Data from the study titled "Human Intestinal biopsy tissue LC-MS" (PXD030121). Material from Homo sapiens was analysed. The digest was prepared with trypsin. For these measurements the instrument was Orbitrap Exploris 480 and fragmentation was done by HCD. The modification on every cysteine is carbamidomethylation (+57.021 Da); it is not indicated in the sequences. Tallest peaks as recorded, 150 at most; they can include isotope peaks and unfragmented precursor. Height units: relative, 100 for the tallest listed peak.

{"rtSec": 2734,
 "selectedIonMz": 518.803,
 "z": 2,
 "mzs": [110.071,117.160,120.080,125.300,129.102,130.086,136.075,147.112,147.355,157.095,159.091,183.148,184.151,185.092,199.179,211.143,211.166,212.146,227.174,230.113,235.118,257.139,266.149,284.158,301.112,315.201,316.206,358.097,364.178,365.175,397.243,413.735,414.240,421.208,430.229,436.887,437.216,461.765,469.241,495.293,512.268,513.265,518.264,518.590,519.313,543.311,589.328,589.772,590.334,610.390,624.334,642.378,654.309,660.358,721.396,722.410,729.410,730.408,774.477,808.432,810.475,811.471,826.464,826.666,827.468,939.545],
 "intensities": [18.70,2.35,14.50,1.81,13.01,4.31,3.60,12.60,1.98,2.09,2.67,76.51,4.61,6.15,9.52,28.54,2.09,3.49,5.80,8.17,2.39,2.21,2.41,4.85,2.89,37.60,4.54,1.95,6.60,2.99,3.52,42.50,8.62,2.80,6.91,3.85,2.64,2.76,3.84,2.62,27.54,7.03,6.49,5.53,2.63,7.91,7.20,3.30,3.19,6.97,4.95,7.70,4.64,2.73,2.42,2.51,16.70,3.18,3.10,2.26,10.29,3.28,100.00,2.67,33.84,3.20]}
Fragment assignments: 147.112: y1; 315.201: y3; 430.229: y4; 543.311: y5; 642.378: y6; 729.410: y7; 826.464: y8; 413.735: y8++; 939.545: y9; 211.143: b2; 722.410: b7; 129.102: y1-H2O; 130.086: y1-NH3; 461.765: y9-NH3++; 183.148: a2; 157.095: internal PS-CO; 185.092: internal PS; 266.149: internal PSV-H2O; 284.158: internal PSV; 397.243: internal LPSV; 512.268: internal PSVLD; 184.151: a2 iso1; 212.146: b2 iso1; 316.206: y3 iso1; 414.240: y8++ iso1; 730.408: y7 iso1; 827.468: y8 iso1
Possible peptides:
* PLPSVLDPAK (99%)
Backbone bonds with an ion: 8 of 9; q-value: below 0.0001; Protein's organism: Homo sapiens; Observed mass: 1035.591 Da; Stretches of unproven order: P8-A9